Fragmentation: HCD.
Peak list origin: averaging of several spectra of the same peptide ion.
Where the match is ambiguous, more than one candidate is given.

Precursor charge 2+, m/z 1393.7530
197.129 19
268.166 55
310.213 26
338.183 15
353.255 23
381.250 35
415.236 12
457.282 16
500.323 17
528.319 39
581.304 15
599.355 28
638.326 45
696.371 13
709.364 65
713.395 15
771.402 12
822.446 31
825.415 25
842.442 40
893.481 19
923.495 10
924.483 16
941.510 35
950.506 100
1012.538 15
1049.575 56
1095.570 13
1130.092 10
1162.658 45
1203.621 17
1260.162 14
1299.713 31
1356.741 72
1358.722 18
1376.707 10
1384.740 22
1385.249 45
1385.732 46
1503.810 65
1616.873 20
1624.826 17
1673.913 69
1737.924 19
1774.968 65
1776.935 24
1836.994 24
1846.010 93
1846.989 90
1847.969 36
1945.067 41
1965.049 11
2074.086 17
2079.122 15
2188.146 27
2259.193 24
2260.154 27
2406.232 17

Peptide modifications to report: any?
No modification to report.

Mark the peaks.
950.51,y10
1846.01,y19
1846.99,y19 iso1
1356.74,y14
1673.91,y17
1503.81,y15
1774.97,y18
709.36,y7
1049.58,y11
268.17,b3
1385.73,precursor-NH3++ iso1
1162.66,y12
638.33,y6
1385.25,precursor-NH3++
1945.07,y20
842.44,b8
528.32,b5
1847.97,y19 iso2
941.51,b9
381.25,b4
1299.71,y13
822.45,y8
599.36,b6
2188.15,y22
310.21,internal PVI
825.42,b8-NH3
2259.19,y23
1836.99,b18
353.26,a4
1384.74,precursor-H2O++
1616.87,y16
197.13,internal PV
1737.92,b17
893.48,y9
2074.09,y21
1624.83,b16
500.32,a5
2406.23,y24
1203.62,y24++
924.48,b9-NH3
457.28,internal PVIF
713.40,b7
338.18,y2
581.30,y5
1012.54,b10
1260.16,y25++
696.37,b7-NH3
1095.57,b11-H2O
1965.05,b20
923.50,y19++
1130.09,y23++

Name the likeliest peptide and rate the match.
APVIFANEVATGLFGHLVGAIAGGSVYR (99%)

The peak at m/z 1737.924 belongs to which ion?
Peak m/z 1737.924 -> b17: the first 17 residues (APVIFANEVATGLFGHL), charge 1+.

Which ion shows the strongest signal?
For m/z 950.506, the assignment is y10: the last 10 residues (GAIAGGSVYR), charge 1+.

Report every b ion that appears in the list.
b3, b4, b5, b6, b7, b8, b9, b10, b16, b17, b18 and b20.